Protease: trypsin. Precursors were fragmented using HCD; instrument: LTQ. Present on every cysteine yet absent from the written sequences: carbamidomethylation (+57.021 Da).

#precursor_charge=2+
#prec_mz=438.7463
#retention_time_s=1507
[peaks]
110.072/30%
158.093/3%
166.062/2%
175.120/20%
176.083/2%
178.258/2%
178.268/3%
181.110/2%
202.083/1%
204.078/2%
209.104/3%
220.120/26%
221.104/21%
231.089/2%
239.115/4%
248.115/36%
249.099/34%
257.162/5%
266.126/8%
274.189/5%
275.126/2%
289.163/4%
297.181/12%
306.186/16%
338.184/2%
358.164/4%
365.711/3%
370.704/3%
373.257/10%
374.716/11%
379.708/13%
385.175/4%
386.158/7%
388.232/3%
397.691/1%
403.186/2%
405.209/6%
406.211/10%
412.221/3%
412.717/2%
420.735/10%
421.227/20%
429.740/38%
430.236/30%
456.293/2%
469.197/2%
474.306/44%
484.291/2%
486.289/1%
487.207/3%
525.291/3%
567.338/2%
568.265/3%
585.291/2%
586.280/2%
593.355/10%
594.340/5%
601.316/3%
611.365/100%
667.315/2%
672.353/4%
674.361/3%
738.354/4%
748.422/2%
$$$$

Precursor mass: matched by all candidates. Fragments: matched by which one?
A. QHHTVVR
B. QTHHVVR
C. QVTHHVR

Candidate A, QHHTVVR. Matches among the b and y ions: 10 for A, 5 for B and 4 for C.

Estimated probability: 0.99
Peak annotations:
- 611.365: y5
- 474.306: y4
- 429.740: parent-18^2
- 248.115: b2-18
- 249.099: b2-17
- 430.236: parent-17^2
- 110.072: Imm-H
- 221.104: int(HT-18)
- 175.120: y1
- 306.186: y5^2
- 297.181: y5-18^2
- 374.716: y6^2
- 593.355: y5-18
- 373.257: y3
- 266.126: b2
- 386.158: b3-17
- 274.189: y2
- 594.340: y5-17
- 257.162: y2-17
- 385.175: b3-18
- 239.115: int(HT)
- 365.711: y6-18^2
- 487.207: b4-17
- 158.093: y1-17
- 748.422: y6
- 275.126: int(HH)
- 585.291: b5-18
- 456.293: y4-18
- 338.184: int(HTV)
- 586.280: b5-17
- 403.186: b3